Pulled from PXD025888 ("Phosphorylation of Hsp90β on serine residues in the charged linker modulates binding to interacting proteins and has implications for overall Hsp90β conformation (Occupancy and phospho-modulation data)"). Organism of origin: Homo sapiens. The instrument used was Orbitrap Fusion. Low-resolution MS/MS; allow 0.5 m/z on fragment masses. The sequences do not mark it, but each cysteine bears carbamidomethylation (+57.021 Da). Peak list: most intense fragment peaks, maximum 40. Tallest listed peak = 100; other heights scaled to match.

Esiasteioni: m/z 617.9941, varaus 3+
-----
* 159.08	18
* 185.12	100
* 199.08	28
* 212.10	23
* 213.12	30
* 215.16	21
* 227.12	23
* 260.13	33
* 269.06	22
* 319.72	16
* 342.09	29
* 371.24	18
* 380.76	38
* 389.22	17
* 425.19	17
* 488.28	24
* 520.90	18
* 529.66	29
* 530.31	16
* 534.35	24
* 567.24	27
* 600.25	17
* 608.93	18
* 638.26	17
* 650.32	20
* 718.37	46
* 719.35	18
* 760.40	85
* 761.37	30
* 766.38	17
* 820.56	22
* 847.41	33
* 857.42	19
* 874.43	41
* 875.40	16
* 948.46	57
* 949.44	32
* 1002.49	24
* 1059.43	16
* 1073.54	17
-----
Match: VIPEDGPAAQNPENVK[Label:13C(6)15N(2)]R[Label:13C(6)15N(4)]
Match confidence: firm, 99%
Next best: none found
Mods: a heavy SILAC label on K16 and a heavy SILAC label on R17
Calculated mass: 1850.9605 Da
Precursor error: -0.0 ppm
Backbone bonds with an ion: 9 of 16
From protein: 2-oxoglutarate dehydrogenase complex component E1 (OGDH, Q02218)
Observed mass: 1850.960 Da
Residues whose order the peaks leave open: V1-I2, P3-D5, G6-A8, P12-E13, N14-V15
Labelled peaks: 185.12 [y1], 213.12 [b2], 380.76 [y6^2], 534.35 [y4], 650.32 [y12^2], 760.40 [y6], 766.38 [b15^2], 820.56 [y15^2], 857.42 [y7-17], 874.43 [y7], 875.40 [y7 M+1], 1002.49 [y8], 1073.54 [y9]